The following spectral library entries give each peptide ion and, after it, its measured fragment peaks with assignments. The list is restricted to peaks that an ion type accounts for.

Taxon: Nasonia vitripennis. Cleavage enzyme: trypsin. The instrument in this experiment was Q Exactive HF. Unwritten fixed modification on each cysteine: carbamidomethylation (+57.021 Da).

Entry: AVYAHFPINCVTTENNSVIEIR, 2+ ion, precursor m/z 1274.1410
175.119 50 y1
209.103 21 internal AH
257.139 19 internal HF-28
285.134 59 internal HF
288.202 80 y2
334.175 58 b3
356.171 32 internal AHF
372.168 34 internal YAH
405.215 34 b4
417.244 40 y3
514.276 178 a5
519.234 27 internal YAHF
530.326 34 y4
542.272 320 b5
661.344 174 a6
689.340 603 b6
899.475 33 b8
929.973 29 y16^2
944.515 57 y8
1003.505 41 y17^2
1013.522 25 b9
1072.027 87 y18^2
1073.551 24 y9
1107.564 52 y19^2
1173.549 22 b10
1174.595 51 y10
1189.085 30 y20^2
1265.624 111 prec-17^2
1374.703 48 y12
1534.754 128 y13
1648.797 93 y14
1761.888 24 y15
1840.930 24 y16-18
1841.899 74 y16-17
1858.941 999 y16
2006.001 232 y17
2143.065 38 y18
2260.085 21 b20
Confidence: 99%

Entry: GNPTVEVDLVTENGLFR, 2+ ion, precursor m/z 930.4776
171.112 119 internal GL
172.071 94 b2
175.119 146 y1
181.097 247 internal PT-18
199.107 217 internal PT
201.122 62 internal TV
229.118 65 internal VE
280.165 196 internal PTV-18
298.175 91 internal PTV
322.187 68 y2
352.160 412 b4-18
353.147 109 b4-17
370.171 109 b4
427.214 293 internal PTVE
451.229 287 b5-18
452.215 174 b5-17
469.239 103 b5
492.295 91 y4
526.290 132 internal PTVEV
580.275 68 b6-18
581.255 144 b6-17
598.281 114 b6
606.335 217 y5
641.313 152 internal PTVEVD
680.325 72 b7-17
697.349 66 b7
735.377 187 y6
836.425 812 y7
844.953 117 y15^2
925.458 74 b9
935.493 533 y8
1048.578 422 y9
1163.604 935 y10
1262.672 577 y11
1373.708 88 y12-18
1391.714 999 y12
1490.783 332 y13
1591.833 133 y14
Confidence: 99%

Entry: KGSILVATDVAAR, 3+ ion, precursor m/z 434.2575
158.092 135 y1-17
175.119 803 y1
186.124 126 b2
246.155 214 y2
317.193 999 y3
343.184 168 y7-18^2
386.240 348 b4
416.261 976 y4
471.327 175 a5
481.314 204 b5-18
499.325 996 b5
531.288 760 y5
598.393 646 b6
632.336 744 y6
669.436 242 b7
685.363 390 y7-18
703.373 484 y7
784.432 185 y8-18
885.505 173 b9
Confidence: 99%

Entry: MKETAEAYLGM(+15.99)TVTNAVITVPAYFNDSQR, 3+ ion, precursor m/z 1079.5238
249.159 27 internal YL-28
277.155 27 internal YL
287.134 22 internal TNA
386.205 19 internal VTNA
390.209 46 y3
549.253 79 y9^2
561.272 15 b5
619.278 16 y5
690.303 24 b6
761.351 50 b7
766.343 33 y6
855.398 18 b16-18^2
855.893 21 b16-17^2
864.401 97 b16^2
905.438 16 b17-17^2
913.933 19 b17^2
924.416 46 b8
929.405 47 y7
1000.441 34 y8
1011.985 15 b19-18^2
1012.494 26 b19-17^2
1037.493 63 b9
1061.521 14 b20-18^2
1097.499 999 y9
1196.567 82 y10
1229.614 15 y22-18^2
1241.547 17 b11
1297.617 198 y11
1410.705 170 y12
1423.676 17 b13-18
1441.675 26 b13
1509.768 42 y13
1795.886 14 y16
1826.901 16 b17
Confidence: 99%